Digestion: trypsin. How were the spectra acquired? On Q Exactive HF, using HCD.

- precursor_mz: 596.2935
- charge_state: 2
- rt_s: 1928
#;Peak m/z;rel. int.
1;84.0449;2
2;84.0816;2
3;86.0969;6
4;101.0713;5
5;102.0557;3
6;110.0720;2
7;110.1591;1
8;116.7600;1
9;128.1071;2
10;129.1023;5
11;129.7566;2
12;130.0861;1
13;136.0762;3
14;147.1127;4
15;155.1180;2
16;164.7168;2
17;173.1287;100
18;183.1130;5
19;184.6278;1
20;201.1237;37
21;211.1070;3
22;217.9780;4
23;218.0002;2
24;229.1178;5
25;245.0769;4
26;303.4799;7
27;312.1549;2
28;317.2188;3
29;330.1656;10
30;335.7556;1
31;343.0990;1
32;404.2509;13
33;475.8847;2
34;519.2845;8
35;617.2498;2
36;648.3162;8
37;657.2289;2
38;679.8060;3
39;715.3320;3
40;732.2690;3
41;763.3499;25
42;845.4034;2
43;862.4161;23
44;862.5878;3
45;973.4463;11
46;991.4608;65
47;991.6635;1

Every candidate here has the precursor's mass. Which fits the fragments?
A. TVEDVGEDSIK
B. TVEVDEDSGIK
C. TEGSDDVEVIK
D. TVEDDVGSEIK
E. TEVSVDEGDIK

Answer: B (TVEVDEDSGIK). Matched ions (b and y): 6 for A, 10 for B, 1 for C, 5 for D and 3 for E.

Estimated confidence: 99%
Identified fragments: imm(E-18) (84.0449), imm(K-17) (84.0816), imm(L/I) (86.0969), imm(E) (102.0557), y1-18 (129.1023), y1-17 (130.0861), y1 (147.1127), a2 (173.1287), b2-18 (183.1130), b2 (201.1237), internal VE-18 (211.1070), internal VE (229.1178), internal DE (245.0769), b3-18 (312.1549), y3 (317.2188), b3 (330.1656), y4 (404.2509), y5 (519.2845), y6 (648.3162), y7 (763.3499), y8 (862.4161), y9-18 (973.4463), y9 (991.4608)